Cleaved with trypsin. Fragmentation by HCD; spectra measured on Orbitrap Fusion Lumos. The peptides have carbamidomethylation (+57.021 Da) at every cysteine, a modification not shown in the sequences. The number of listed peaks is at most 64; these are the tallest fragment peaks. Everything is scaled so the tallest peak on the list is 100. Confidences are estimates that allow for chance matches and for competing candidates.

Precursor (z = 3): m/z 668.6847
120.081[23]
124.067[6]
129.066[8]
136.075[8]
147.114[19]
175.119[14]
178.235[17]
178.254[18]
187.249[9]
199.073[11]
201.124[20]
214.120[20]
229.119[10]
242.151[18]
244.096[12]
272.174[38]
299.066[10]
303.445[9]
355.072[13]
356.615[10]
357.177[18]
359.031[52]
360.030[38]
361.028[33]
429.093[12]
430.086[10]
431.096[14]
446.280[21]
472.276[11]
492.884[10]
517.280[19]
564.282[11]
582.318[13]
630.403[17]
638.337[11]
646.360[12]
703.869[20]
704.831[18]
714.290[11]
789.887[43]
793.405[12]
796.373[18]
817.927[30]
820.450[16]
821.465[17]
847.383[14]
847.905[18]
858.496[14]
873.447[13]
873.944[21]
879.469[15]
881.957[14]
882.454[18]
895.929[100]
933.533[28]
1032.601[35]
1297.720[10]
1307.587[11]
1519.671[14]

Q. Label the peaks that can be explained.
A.
y1: 147.11
y4: 517.28
y6: 820.45
y7: 933.53
y8: 1032.60
y9++: 582.32
y10++: 646.36
y11++: 703.87
y13++: 817.93
y14++: 881.96
b2: 129.07
b3: 242.15
y14-NH3++: 873.45
int LQD: 357.18
immonium F: 120.08
y14-NH3++ iso1: 873.94
y14++ iso1: 882.45

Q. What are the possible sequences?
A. GALQDIDQMVLFRPLCK, 0.99

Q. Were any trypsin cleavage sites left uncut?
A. There are none.